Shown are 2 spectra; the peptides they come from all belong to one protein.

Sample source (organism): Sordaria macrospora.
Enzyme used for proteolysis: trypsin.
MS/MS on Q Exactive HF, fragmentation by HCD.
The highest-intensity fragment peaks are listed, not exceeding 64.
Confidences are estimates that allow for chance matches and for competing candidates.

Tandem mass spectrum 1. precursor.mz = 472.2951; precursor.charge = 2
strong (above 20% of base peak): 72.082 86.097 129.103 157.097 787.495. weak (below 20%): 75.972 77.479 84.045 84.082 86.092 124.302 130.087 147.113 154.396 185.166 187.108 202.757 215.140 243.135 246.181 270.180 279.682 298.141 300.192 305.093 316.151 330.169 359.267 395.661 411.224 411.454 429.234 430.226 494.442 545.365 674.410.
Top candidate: GVLESVLVK (prob. 99%)
Peak annotations: 129.103 -> a2, 86.097 -> imm. L/I, 72.082 -> imm. V, 157.097 -> b2, 787.495 -> y7, 545.365 -> y5, 674.410 -> y6, 147.113 -> y1, 215.140 -> LE-CO internal, 359.267 -> y3, 246.181 -> y2, 243.135 -> LE internal, 429.234 -> VLES internal, 316.151 -> ESV internal, 300.192 -> SVL internal, 298.141 -> ESV-H2O internal, 84.082 -> imm. K-NH3, 84.045 -> imm. E-H2O, 130.087 -> y1-NH3, 330.169 -> LES internal, 187.108 -> SV internal, 270.180 -> b3

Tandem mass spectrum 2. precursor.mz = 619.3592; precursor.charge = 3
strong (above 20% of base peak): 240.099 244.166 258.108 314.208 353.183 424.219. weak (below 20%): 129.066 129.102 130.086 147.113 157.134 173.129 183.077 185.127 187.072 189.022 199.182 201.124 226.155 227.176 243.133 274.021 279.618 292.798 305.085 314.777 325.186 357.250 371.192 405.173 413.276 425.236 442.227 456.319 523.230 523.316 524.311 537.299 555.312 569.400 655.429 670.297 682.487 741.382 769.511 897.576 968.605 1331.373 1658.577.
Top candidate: EQLAIGEFAQSLLVIPK (prob. 99%)
Peak annotations: 244.166 -> y2, 353.183 -> b3-H2O, 240.099 -> b2-H2O, 424.219 -> b4-H2O, 314.208 -> SLL internal, 258.108 -> b2, 129.102 -> y1-H2O, 201.124 -> SL internal, 147.113 -> y1, 413.276 -> SLLV internal, 357.250 -> y3, 769.511 -> y7, 897.576 -> y8, 569.400 -> y5, 226.155 -> y2-H2O, 371.192 -> b3, 741.382 -> b7, 456.319 -> y4, 187.072 -> GE internal, 173.129 -> SL-CO internal, 227.176 -> LL internal, 682.487 -> y6, 537.299 -> b5-H2O, 968.605 -> y9, 130.086 -> y1-NH3, 185.127 -> LA internal, 157.134 -> LA-CO internal, 442.227 -> b4, 199.182 -> LL-CO internal, 405.173 -> GEFA internal, 555.312 -> b5

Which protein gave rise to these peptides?
T-complex protein 1 subunit alpha (SMACR_01159, A0A8S8ZE46).

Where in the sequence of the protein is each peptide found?
GVLESVLVK (204-212), EQLAIGEFAQSLLVIPK (434-450).

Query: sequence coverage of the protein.
Covered residues: 26/558 (5%).